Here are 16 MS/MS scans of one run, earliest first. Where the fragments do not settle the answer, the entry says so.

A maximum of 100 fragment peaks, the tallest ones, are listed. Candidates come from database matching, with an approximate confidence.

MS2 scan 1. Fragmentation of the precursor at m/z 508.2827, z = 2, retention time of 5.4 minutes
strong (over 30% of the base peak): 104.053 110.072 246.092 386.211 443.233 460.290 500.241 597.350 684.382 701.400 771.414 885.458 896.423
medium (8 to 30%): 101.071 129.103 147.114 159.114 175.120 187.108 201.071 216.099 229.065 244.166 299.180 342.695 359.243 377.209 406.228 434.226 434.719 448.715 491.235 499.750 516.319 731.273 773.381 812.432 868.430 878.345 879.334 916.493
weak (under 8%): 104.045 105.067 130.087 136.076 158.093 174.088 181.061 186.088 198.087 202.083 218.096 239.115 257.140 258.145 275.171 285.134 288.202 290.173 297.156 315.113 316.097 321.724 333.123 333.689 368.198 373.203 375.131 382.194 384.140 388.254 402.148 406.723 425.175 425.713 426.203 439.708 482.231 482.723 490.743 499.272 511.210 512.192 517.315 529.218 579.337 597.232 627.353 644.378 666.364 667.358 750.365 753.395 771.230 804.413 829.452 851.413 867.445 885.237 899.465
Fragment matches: 147.114 -> y1 +K, 275.171 -> y2 +Q, 388.254 -> y3 +I, 516.319 -> y5 +GA, 644.378 -> y6 +Q, 701.400 -> y7 +G, 829.452 -> y8 +Q, 916.493 -> y9 +S, 187.108 -> b2 +VS, 500.241 -> b5 +QGQ, 129.103 -> y1-18, 130.087 -> y1-17, 258.145 -> y2-17, 627.353 -> y6-17, 812.432 -> y8-17, 406.723 -> y8-17^2+, 899.465 -> y9-17, 297.156 -> b3-18, 482.231 -> b5-18, 159.114 -> a2, 499.272 -> parent-18^2+, 101.071 -> imm. Q
Hits:
* VSQGQGAIQK - secure, 99%
Calculated mass: 1014.5458 Da
Precursor error: +5.0 ppm
Observed mass: 1014.551 Da
Probable second peptide in the scan: MNSSHTALR/2 at m/z 508.75, with 175.120 -> y1, 246.092 -> b2, 288.202 -> y2, 333.123 -> b3, 359.243 -> y3, 460.290 -> y4, 597.350 -> y5, 684.382 -> y6, 771.414 -> y7, 885.458 -> y8

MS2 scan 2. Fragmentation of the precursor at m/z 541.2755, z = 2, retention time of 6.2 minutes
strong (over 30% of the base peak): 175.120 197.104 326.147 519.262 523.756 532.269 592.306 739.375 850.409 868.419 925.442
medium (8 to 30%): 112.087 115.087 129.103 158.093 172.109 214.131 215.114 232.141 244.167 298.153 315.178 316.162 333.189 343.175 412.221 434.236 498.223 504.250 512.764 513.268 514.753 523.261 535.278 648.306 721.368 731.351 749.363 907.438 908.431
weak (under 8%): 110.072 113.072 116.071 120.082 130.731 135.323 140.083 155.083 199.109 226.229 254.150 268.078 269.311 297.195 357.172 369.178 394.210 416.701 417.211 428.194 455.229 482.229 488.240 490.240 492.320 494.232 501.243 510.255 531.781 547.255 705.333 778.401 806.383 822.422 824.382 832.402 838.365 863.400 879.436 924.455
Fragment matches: 175.120 -> y1 +R, 232.141 -> y2 +G, 333.189 -> y3 +T, 434.236 -> y4 +T, 592.306 -> y6 +GT, 739.375 -> y7 +F, 868.419 -> y8 +E, 512.764 -> y9^2+ +R, 214.131 -> b2 +GR, 343.175 -> b3 +E, 490.240 -> b4 +F, 648.306 -> b6 +GT, 749.363 -> b7 +T, 850.409 -> b8 +T, 907.438 -> b9 +G, 158.093 -> y1-17, 215.114 -> y2-17, 316.162 -> y3-17, 417.211 -> y4-17, 721.368 -> y7-18, 504.250 -> y9-17^2+, 197.104 -> b2-17, 326.147 -> b3-17, 731.351 -> b7-18, 832.402 -> b8-18, 416.701 -> b8-18^2+, 315.178 -> a3, 879.436 -> a9, 532.269 -> parent-18^2+, 112.087 -> imm. R-17, 120.082 -> imm. F
Hits:
* GREFGTTTGR - secure, 99%
Calculated mass: 1080.5312 Da
Precursor error: +4.8 ppm
Observed mass: 1080.536 Da

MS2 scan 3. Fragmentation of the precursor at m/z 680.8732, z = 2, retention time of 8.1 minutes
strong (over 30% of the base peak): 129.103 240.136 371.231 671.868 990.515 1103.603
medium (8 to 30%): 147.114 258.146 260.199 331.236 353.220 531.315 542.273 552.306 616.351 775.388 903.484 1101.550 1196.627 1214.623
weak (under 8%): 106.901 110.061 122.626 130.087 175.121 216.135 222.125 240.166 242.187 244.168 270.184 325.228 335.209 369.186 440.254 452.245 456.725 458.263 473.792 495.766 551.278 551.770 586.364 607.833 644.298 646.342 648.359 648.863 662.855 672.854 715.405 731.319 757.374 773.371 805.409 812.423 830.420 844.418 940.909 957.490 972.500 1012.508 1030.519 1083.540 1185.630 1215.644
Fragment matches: 147.114 -> y1 +K, 260.199 -> y2 +L, 331.236 -> y3 +A, 531.315 -> y5 +AE, 646.342 -> y6 +D, 775.388 -> y7 +E, 903.484 -> y8 +K, 452.245 -> y8^2+, 990.515 -> y9 +S, 495.766 -> y9^2+, 1103.603 -> y10 +I, 552.306 -> y10^2+, 616.351 -> y11^2+ +K, 258.146 -> b2 +EK, 371.231 -> b3 +I, 458.263 -> b4 +S, 586.364 -> b5 +K, 715.405 -> b6 +E, 1030.519 -> b9 +DAE, 1101.550 -> b10 +A, 551.278 -> b10^2+, 1214.623 -> b11 +L, 129.103 -> y1-18, 130.087 -> y1-17, 242.187 -> y2-18, 757.374 -> y7-18, 972.500 -> y9-18, 607.833 -> y11-17^2+, 240.136 -> b2-18, 353.220 -> b3-18, 440.254 -> b4-18, 812.423 -> b7-18, 1012.508 -> b9-18, 1083.540 -> b10-18, 542.273 -> b10-18^2+, 1196.627 -> b11-18, 671.868 -> parent-18^2+, 216.135 -> internal-SK
Hits:
* EKISKEDAEALK - secure, 99%
Calculated mass: 1359.7246 Da
Precursor error: +5.4 ppm
Observed mass: 1359.732 Da

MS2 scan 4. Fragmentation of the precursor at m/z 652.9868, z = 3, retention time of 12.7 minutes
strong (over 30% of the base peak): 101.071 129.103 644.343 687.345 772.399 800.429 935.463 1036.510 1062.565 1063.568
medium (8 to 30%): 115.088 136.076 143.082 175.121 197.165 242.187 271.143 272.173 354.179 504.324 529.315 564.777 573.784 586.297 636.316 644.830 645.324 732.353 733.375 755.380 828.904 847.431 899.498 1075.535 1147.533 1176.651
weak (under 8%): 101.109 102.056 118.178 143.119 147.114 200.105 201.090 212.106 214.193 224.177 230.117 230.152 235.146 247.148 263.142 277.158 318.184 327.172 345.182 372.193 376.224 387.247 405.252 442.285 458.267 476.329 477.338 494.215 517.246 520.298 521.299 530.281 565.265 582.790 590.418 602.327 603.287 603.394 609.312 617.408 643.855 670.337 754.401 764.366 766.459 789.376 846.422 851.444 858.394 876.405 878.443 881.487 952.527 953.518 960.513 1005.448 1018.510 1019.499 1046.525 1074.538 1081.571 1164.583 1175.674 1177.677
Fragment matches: 147.114 -> y1 +K, 603.394 -> y6, 766.459 -> y7 +Y, 881.487 -> y8 +D, 952.527 -> y9 +A, 1081.571 -> y10 +E, 732.353 -> b6, 789.376 -> b7 +G, 876.405 -> b8 +S, 1005.448 -> b9 +E, 129.103 -> y1-18, 1063.568 -> y10-18, 858.394 -> b8-18, 101.109 -> imm. K, 102.056 -> imm. E, 136.076 -> imm. Y
Hits:
* RVSMEEGSEADYAGSIKK - probable, 90%
Calculated mass: 1955.9259 Da
Precursor error: +6.5 ppm
Observed mass: 1955.939 Da
Probable second peptide in the scan: AAQTYQDSGLPR/2 at m/z 653.82, with 175.121 -> y1, 271.143 -> b3, 372.193 -> b4, 442.285 -> y4, 529.315 -> y5, 644.343 -> y6, 1164.583 -> y10

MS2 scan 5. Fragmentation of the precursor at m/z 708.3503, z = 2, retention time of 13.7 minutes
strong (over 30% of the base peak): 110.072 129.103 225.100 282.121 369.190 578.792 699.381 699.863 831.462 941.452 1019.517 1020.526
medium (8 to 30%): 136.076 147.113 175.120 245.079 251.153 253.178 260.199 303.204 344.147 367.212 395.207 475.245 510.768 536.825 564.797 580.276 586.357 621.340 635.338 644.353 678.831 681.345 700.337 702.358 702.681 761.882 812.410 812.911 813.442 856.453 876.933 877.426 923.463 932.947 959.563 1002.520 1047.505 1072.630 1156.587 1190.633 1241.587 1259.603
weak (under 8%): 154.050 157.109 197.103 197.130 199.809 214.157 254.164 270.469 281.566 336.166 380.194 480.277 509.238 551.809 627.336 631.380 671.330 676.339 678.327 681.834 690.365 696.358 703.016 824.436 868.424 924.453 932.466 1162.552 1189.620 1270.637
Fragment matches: 175.120 -> y1 +R, 475.245 -> y3 +YH, 1047.505 -> y9, 1162.552 -> y10 +D, 1259.603 -> y11 +P, 254.164 -> b2 +RP, 369.190 -> b3 +D, 941.452 -> b9, 1241.587 -> b11 +YH, 157.109 -> y1-18, 621.340 -> b6-17, 923.463 -> b9-18, 110.072 -> imm. H, 136.076 -> imm. Y
Hits:
* RPDGIVGMDYHR - probable, 90%
Calculated mass: 1414.6776 Da
Precursor error: +6.0 ppm
Observed mass: 1414.686 Da
Probable second peptide in the scan: EDVLKEAAEKGVK/2 at m/z 708.39, with 147.113 -> y1, 245.079 -> b2, 303.204 -> y3, 344.147 -> b3, 631.380 -> y6, 831.462 -> y8, 856.453 -> b8, 959.563 -> y9

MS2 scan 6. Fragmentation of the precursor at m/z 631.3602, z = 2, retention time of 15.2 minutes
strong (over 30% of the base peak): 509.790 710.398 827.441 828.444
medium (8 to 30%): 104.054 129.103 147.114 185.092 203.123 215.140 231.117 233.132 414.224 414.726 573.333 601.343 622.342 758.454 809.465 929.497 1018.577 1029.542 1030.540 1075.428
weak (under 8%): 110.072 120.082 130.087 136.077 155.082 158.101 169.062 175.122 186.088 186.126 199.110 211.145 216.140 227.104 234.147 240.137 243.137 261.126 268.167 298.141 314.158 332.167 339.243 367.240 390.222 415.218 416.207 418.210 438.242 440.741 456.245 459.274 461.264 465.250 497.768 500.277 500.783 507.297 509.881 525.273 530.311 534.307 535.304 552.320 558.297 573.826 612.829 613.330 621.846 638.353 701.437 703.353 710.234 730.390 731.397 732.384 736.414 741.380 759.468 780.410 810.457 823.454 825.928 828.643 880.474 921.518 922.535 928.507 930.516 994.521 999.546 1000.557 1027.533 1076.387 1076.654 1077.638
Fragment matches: 175.122 -> y1 +R, 613.330 -> y6, 710.398 -> y7 +P, 809.465 -> y8 +V, 922.535 -> y9 +L, 186.088 -> b2 +GQ, 552.320 -> b6, 530.311 -> y11-17^2+, 169.062 -> b2-17, 534.307 -> b6-18, 622.342 -> parent-18^2+
Hits:
* GQGPLVPGQGPVR - favoured, 65%
* EIPYGKGEVLR via the M+1 peak - outside chance, 15%
* something unlisted - outside chance, 20%
Observed mass: 1260.706 Da
Probable second peptide in the scan: MVTTPEAAAAAAR/2 at m/z 630.33, with 231.117 -> b2, 332.167 -> b3, 601.343 -> y7, 730.390 -> y8, 827.441 -> y9, 1029.542 -> y11

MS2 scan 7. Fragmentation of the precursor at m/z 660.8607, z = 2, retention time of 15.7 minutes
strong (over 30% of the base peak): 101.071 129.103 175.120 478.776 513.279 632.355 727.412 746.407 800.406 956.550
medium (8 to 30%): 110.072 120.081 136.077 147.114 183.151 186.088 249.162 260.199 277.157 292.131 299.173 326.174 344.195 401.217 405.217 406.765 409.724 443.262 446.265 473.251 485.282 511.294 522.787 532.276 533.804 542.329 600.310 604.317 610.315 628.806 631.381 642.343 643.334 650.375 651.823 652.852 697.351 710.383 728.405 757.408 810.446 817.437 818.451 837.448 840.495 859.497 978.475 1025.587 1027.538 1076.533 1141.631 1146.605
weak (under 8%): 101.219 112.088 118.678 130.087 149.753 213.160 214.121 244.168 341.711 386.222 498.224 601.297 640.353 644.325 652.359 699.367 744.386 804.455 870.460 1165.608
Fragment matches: 175.120 -> y1 +R, 401.217 -> y3 +PE, 817.437 -> y6 +PYR, 522.787 -> y8^2+ +QV, 604.317 -> y9^2+ +Y, 277.157 -> b2 +LY, 405.217 -> b3 +Q, 1146.605 -> b9, 800.406 -> y6-17, 1027.538 -> y8-17, 249.162 -> a2, 101.071 -> imm. Q, 112.088 -> imm. R-17, 136.077 -> imm. Y
Hits:
* LYQVPYRPER - secure, 98%
Calculated mass: 1319.6986 Da
Precursor error: +6.2 ppm
Observed mass: 1319.707 Da

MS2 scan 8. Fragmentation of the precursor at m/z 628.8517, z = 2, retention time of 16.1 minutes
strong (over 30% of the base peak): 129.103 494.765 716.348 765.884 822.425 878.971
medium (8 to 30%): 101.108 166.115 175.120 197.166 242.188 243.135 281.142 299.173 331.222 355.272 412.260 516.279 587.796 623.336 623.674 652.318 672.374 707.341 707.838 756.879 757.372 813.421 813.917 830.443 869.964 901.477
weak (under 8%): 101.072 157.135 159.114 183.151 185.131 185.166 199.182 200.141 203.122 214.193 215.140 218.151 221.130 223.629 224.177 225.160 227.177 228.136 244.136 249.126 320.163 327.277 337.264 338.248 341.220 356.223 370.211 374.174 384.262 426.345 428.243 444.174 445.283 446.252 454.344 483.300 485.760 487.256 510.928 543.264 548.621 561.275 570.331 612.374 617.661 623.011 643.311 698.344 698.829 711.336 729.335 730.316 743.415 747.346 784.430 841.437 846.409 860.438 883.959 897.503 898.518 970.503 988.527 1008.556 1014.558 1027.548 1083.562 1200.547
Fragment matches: 516.279 -> y5, 672.374 -> y7 +GV, 743.415 -> y8 +A, 830.443 -> y9 +S, 901.477 -> y10 +A, 1014.558 -> y11 +L, 243.135 -> b2 +LE, 356.223 -> b3 +L, 129.103 -> y1-18, 299.173 -> y6-18^2+, 813.421 -> y9-17, 215.140 -> a2, 101.072 -> imm. Q, 101.108 -> imm. K
Hits:
* LELASAGVPQGSK - probable, 90%
Calculated mass: 1255.6772 Da
Precursor error: +9.2 ppm
Observed mass: 1255.689 Da
Probable second peptide in the scan: KLLVQEADKIADDDRR/3 at m/z 629.01, with 175.120 -> y1, 242.188 -> b2, 331.222 -> y2, 355.272 -> b3, 446.252 -> y3, 454.344 -> b4, 561.275 -> y4, 747.346 -> y6, 988.527 -> y8

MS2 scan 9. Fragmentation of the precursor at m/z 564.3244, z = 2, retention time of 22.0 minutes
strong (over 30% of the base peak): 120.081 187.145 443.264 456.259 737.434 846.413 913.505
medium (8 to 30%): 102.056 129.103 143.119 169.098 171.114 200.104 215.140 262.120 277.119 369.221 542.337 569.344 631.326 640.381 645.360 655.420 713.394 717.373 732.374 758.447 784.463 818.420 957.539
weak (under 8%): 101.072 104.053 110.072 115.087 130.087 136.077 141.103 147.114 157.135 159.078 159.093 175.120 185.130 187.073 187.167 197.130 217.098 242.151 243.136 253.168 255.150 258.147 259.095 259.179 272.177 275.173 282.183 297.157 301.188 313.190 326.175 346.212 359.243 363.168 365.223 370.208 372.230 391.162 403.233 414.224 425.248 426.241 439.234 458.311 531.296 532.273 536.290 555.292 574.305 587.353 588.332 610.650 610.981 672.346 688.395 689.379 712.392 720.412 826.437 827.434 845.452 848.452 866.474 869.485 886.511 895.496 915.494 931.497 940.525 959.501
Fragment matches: 147.114 -> y1 +K, 301.188 -> y3 +GP, 372.230 -> y4 +A, 443.264 -> y5 +A, 542.337 -> y6 +V, 655.420 -> y7 +I, 784.463 -> y8 +E, 913.505 -> y9 +E, 215.140 -> b2 +TI, 129.103 -> y1-18, 130.087 -> y1-17, 426.241 -> y5-17, 895.496 -> y9-18, 197.130 -> b2-18, 326.175 -> b3-18, 866.474 -> b9-18, 187.145 -> a2, 200.104 -> internal-AAG, 242.151 -> internal-VAA, 297.157 -> internal-AAGP, 102.056 -> imm. E
Hits:
* TIEEIVAAGPK - secure, 99%
Calculated mass: 1126.6234 Da
Precursor error: +9.6 ppm
Observed mass: 1126.634 Da
Probable second peptide in the scan: GGFEPALPSPR/2 at m/z 564.30, with 175.120 -> y1, 262.120 -> b3, 391.162 -> b4, 456.259 -> y4, 569.344 -> y5, 640.381 -> y6, 737.434 -> y7

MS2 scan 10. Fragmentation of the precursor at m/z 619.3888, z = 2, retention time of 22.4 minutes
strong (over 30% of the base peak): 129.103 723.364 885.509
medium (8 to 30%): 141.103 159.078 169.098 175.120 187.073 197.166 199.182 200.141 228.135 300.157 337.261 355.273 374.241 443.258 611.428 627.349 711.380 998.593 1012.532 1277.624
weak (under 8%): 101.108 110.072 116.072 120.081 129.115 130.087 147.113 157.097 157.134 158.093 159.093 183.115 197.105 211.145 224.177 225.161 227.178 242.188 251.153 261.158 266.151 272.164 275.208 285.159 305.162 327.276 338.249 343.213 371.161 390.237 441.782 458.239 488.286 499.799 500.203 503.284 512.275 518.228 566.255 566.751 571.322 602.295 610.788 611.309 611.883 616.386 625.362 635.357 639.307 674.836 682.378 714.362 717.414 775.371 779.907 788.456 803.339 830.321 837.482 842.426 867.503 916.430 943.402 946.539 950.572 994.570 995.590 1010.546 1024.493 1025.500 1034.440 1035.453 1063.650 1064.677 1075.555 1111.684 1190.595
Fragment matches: 175.120 -> y1 +R, 611.428 -> y5, 441.782 -> y7^2+ +RD, 227.178 -> b2 +IL, 627.349 -> b5 +ERD, 837.482 -> b7 +PL, 950.572 -> b8 +I, 1063.650 -> b9 +L, 158.093 -> y1-17, 994.570 -> y8-17, 199.182 -> a2, 129.115 -> imm. R
Hits:
* ILERDPLILR - probable, 90%
Calculated mass: 1236.7554 Da
Precursor error: +6.2 ppm
Observed mass: 1236.763 Da
Probable second peptide in the scan: KLIPATLELGGK/2 at m/z 620.39, with 147.113 -> y1, 242.188 -> b2, 261.158 -> y3, 355.273 -> b3, 374.241 -> y4, 503.284 -> y5, 717.414 -> y7, 788.456 -> y8, 885.509 -> y9, 998.593 -> y10, 1111.684 -> y11

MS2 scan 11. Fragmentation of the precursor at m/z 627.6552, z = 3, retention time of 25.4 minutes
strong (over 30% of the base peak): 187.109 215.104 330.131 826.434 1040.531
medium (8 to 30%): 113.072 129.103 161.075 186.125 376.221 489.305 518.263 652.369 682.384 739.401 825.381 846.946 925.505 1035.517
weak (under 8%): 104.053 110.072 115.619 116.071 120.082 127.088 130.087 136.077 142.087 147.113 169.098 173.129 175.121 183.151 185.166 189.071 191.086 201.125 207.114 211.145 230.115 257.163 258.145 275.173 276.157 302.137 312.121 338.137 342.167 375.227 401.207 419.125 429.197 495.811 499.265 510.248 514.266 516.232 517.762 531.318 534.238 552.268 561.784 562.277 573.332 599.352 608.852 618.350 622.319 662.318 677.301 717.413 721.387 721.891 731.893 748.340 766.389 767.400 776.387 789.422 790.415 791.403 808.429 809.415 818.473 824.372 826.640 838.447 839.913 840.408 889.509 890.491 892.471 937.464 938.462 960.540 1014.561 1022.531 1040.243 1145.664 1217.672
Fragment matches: 147.113 -> y1 +K, 276.157 -> y2 +E, 375.227 -> y3 +V, 531.318 -> y5 +GV, 618.350 -> y6 +S, 717.413 -> y7 +V, 818.473 -> y8 +T, 889.509 -> y9 +A, 960.540 -> y10 +A, 1145.664 -> y12 +GK, 573.332 -> y12^2+, 608.852 -> y13^2+ +A, 682.384 -> y14^2+ +F, 846.946 -> y17^2+ +DDV, 189.071 -> b2 +GM, 419.125 -> b4 +DD, 129.103 -> y1-18, 130.087 -> y1-17, 258.145 -> y2-18, 161.075 -> a2, 104.053 -> imm. M, 120.082 -> imm. F
Hits:
* GMDDVFAGKAATVSGVVEK - probable, 90%
Calculated mass: 1879.9350 Da
Precursor error: +4.7 ppm
Observed mass: 1879.944 Da
Probable second peptide in the scan: DVDVSSYLTQK/2 at m/z 627.82, with 215.104 -> b2, 275.173 -> y2, 330.131 -> b3, 376.221 -> y3, 429.197 -> b4, 489.305 -> y4, 516.232 -> b5, 652.369 -> y5, 739.401 -> y6, 826.434 -> y7, 925.505 -> y8, 1040.531 -> y9

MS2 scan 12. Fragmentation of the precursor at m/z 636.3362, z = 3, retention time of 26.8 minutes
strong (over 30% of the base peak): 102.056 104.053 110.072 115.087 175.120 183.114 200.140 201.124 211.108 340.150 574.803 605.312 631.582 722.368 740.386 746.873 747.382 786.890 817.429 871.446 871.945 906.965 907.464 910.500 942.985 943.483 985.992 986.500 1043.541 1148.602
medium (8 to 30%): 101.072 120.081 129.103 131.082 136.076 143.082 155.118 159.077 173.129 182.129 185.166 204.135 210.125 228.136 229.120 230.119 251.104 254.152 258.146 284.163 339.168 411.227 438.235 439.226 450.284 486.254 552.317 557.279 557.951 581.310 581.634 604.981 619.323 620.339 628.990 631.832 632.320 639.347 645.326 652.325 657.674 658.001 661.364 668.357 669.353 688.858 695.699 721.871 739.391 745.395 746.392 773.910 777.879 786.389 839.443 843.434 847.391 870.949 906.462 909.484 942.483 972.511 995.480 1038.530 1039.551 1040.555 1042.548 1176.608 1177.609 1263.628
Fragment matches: 204.135 -> y2 +GK, 661.364 -> y6, 1148.602 -> y10, 574.803 -> y10^2+, 1263.628 -> y11 +D, 632.320 -> y11^2+, 688.858 -> y12^2+ +L, 745.395 -> y13^2+ +L, 773.910 -> y14^2+ +G, 817.429 -> y15^2+ +S, 143.082 -> b2 +AA, 129.103 -> y1-18, 258.146 -> y5-17^2+, 115.087 -> a2, 101.072 -> imm. Q, 102.056 -> imm. E, 104.053 -> imm. M, 120.081 -> imm. F
Hits:
* AAMSGLLDPDFKETVQGK - probable, 90%
Calculated mass: 1905.9506 Da
Precursor error: +18.9 ppm
Observed mass: 1905.987 Da

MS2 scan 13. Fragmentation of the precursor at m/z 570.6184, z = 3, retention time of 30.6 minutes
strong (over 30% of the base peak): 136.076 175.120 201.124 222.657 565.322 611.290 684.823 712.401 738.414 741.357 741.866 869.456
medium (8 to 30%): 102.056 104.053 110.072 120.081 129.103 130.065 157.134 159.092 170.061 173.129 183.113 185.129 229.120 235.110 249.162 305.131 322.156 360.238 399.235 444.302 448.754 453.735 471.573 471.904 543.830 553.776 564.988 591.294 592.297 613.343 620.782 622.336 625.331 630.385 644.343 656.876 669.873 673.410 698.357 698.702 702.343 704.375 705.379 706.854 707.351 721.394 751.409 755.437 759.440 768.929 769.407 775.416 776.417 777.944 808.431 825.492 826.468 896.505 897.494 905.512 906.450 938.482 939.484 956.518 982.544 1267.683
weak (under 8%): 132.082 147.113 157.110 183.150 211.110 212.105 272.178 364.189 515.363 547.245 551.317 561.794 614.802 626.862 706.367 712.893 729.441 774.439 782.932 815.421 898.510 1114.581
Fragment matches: 147.113 -> y1 +K, 360.238 -> y3 +GR, 622.336 -> y5 +FD, 769.407 -> y6 +F, 906.450 -> y7 +H, 453.735 -> y7^2+, 553.776 -> y9^2+ +AE, 611.290 -> y10^2+ +D, 684.823 -> y11^2+ +F, 741.357 -> y12^2+ +I, 229.120 -> b2 +EV, 129.103 -> y1-18, 211.110 -> b2-18, 102.056 -> a1, 201.124 -> a2, 110.072 -> imm. H, 120.081 -> imm. F
Hits:
* EVIFDAEHFFDGRK - secure, 99%
Calculated mass: 1708.8209 Da
Precursor error: +7.3 ppm
Observed mass: 1708.833 Da
Probable second peptide in the scan: RLEPELMLVADRLR/3 at m/z 571.00, with 175.120 -> y1, 399.235 -> b3, 625.331 -> b5, 729.441 -> y6, 738.414 -> b6, 869.456 -> b7, 982.544 -> b8, 1267.683 -> b11

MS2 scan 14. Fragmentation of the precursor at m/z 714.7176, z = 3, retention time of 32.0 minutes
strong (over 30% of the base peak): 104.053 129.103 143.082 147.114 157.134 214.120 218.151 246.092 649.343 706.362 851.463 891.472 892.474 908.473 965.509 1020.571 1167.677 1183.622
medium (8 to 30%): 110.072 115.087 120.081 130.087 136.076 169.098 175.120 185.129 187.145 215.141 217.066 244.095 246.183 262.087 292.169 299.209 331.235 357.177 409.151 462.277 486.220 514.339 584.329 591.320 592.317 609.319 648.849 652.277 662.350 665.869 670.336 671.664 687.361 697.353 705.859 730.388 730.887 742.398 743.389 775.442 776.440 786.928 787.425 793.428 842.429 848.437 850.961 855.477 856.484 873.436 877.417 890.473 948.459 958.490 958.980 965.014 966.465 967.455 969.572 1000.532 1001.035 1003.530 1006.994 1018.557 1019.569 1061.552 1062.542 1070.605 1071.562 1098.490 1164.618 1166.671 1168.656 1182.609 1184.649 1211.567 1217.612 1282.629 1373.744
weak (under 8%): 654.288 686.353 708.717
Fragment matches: 147.114 -> y1 +K, 246.183 -> y2 +V, 609.319 -> y11^2+, 665.869 -> y12^2+ +I, 730.388 -> y13^2+ +E, 786.928 -> y14^2+ +L, 850.961 -> y15^2+ +Q, 908.473 -> y16^2+ +D, 965.014 -> y17^2+ +I, 1000.532 -> y18^2+ +A, 143.082 -> b2 +AA, 214.120 -> b3 +A, 129.103 -> y1-18, 130.087 -> y1-17, 115.087 -> a2, 708.717 -> parent-18^3+, 357.177 -> internal-IDQ, 486.220 -> internal-DQLE, 730.887 -> y13^2+ iso1, 787.425 -> y14^2+ iso1, 851.463 -> y15^2+ iso1, 965.509 -> y17^2+ iso1, 1001.035 -> y18^2+ iso1
Hits:
* AAAIDQLEIWGERSGAEVVK - secure, 99%
Calculated mass: 2141.1117 Da
Precursor error: +9.0 ppm
Observed mass: 2141.131 Da
Probable second peptide in the scan: MNYKDIAEMLAK/2 at m/z 713.86, with 218.151 -> y2, 246.092 -> b2, 331.235 -> y3, 462.277 -> y4, 591.320 -> y5, 652.277 -> b5, 775.442 -> y7, 890.473 -> y8

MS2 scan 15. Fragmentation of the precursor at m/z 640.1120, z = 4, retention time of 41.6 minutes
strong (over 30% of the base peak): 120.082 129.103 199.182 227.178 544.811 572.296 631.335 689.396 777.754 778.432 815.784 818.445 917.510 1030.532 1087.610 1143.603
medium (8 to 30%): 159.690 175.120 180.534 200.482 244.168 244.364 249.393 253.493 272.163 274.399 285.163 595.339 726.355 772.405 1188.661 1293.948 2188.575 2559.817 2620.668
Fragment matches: 175.120 -> y1 +R, 689.396 -> y6, 818.445 -> y7 +E, 917.510 -> y8 +V, 1087.610 -> y10 +GI, 1188.661 -> y11 +T, 777.754 -> y21^3+, 227.178 -> b2 +IL, 1143.603 -> b10, 572.296 -> b10^2+, 199.182 -> a2, 272.163 -> internal-LTG
Hits:
* ILNSDRLEMALLTGIVESEGIKR - probable, 90%
Calculated mass: 2556.3945 Da
Precursor error: +9.5 ppm
Observed mass: 2556.419 Da

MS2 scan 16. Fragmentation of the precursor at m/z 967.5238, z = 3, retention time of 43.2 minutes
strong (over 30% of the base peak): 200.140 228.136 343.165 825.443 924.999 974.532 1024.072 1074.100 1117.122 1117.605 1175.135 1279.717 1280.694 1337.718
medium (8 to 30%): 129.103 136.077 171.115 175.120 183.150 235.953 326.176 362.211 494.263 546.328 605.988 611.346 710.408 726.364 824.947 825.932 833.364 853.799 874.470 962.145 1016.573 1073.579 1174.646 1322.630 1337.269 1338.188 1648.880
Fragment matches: 362.211 -> y4, 546.328 -> y6 +IA, 1016.573 -> y10, 1648.880 -> y17, 824.947 -> y17^2+, 874.470 -> y18^2+ +V, 924.999 -> y19^2+ +T, 974.532 -> y20^2+ +V, 1024.072 -> y21^2+ +V, 1117.122 -> y23^2+ +SV, 1174.646 -> y24^2+ +D, 1279.717 -> y26^2+ +PL, 228.136 -> b2 +NI, 343.165 -> b3 +D, 129.103 -> y1-18, 200.140 -> a2, 326.176 -> internal-IDP, 611.346 -> internal-PLDSVV, 825.443 -> y17^2+ iso1
Hits:
* NIDPLDSVVVTVGQFSGGVKENVIAGSAK - probable, 90%
Calculated mass: 2899.5291 Da
Precursor error: +7.1 ppm
Observed mass: 2899.550 Da

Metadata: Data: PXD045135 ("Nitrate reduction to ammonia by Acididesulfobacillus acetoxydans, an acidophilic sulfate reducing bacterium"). This sample is of Acididesulfobacillus acetoxydans origin. Sample details: strain: DSM 29876; material: cells; medium: anoxic basal medium with glycerol and yeast extract; time: mid-exponential phase; treatment: nitrate as electron acceptor (20 mM nitrate). The protease here was trypsin. Spectra were acquired by HCD fragmentation; the instrument was Orbitrap Exploris 480.